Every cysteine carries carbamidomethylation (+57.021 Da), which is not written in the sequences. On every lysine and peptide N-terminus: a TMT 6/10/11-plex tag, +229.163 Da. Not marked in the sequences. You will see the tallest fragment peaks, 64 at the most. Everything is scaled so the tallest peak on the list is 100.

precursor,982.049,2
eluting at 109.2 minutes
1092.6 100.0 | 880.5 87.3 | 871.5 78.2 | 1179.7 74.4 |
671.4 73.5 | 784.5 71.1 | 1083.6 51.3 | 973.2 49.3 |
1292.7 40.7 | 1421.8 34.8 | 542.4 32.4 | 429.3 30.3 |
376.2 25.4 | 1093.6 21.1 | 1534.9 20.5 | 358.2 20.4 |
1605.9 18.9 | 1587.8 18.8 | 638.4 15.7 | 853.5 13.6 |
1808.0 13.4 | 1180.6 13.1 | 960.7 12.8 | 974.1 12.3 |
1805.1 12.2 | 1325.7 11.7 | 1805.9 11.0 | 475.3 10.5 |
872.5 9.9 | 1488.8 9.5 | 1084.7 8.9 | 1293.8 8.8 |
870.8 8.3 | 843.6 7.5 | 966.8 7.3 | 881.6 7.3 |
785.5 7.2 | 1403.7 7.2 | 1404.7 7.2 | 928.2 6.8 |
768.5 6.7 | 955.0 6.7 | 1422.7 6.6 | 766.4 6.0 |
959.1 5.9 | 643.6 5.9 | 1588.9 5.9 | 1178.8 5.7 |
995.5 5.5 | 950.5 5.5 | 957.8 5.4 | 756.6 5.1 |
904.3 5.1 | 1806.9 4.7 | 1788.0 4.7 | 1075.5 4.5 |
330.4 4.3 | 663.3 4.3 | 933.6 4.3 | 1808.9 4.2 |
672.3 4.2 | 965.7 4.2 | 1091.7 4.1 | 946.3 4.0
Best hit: QAIELSPDNQYVK
Estimated confidence: firm, 99%
Modifications: only the fixed ones
Formula: C82[13C]8H145N19[15N]2O27
Calculated mass: 1962.0828 Da
Explained intensity: 84%
Source protein: Interferon-induced protein with tetratricopeptide repeats 3 (IFIT3, O14879)
Protein positions: 198-210
Taxon: Homo sapiens
Neutral mass: 1962.083 Da
Stretches of unproven order: N9-Q10
Identified fragments: {"a1": 330.4, "b1": 358.2, "y1": 376.2, "b2": 429.3, "y2": 475.3, "b3": 542.4, "y3": 638.4, "b4": 671.4, "b4 M+1": 672.3, "a5": 756.6, "b5": 784.5, "b5 M+1": 785.5, "a6": 843.6, "b6-H2O": 853.5, "b6": 871.5, "b6 M+1": 872.5, "y5": 880.5, "y5 M+1": 881.6, "b7-H2O": 950.5, "precursor-H2O^2+": 973.2, "y6": 995.5, "y7-NH3": 1075.5, "b8": 1083.6, "b8 M+1": 1084.7, "y7": 1092.6, "y7 M+1": 1093.6, "y8": 1179.7, "y9": 1292.7, "y9 M+1": 1293.8, "b10": 1325.7, "y10-H2O": 1403.7, "y10": 1421.8, "y10 M+1": 1422.7, "b11": 1488.8, "y11": 1534.9, "b12": 1587.8, "y12": 1605.9}

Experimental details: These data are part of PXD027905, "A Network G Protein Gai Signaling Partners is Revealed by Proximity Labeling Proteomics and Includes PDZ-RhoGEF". Sample organism: Homo sapiens. Cleavage enzyme: trypsin. The instrument in this experiment was Orbitrap Fusion; ions were fragmented by CID. Low-resolution MS/MS; allow 0.5 m/z on fragment masses.